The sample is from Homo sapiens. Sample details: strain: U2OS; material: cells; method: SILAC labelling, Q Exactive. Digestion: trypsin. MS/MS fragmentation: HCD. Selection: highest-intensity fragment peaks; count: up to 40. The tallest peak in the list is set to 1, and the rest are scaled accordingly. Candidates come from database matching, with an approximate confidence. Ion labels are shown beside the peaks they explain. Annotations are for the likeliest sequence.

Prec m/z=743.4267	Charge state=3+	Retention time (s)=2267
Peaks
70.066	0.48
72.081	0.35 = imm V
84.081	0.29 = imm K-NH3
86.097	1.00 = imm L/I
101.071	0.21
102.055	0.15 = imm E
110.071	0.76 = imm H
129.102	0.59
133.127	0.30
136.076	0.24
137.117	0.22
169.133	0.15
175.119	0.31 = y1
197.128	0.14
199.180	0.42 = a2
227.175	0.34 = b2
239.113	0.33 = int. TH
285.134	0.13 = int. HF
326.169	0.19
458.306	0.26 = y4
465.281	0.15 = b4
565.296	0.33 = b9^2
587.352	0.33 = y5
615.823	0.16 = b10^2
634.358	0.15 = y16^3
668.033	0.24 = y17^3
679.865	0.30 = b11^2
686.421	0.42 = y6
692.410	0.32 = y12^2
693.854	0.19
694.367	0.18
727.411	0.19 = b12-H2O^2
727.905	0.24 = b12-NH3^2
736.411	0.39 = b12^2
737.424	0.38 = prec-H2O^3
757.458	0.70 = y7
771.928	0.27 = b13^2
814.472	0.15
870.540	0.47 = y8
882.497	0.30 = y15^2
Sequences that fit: {"LLTHHKDHFTKLAVEAVLR": "confident, 99%"}
PTMs: none
Monoisotopic mass: 2227.2590 Da
Protein: T-complex protein 1 subunit beta (CCT2, P78371)
Protein's organism: Homo sapiens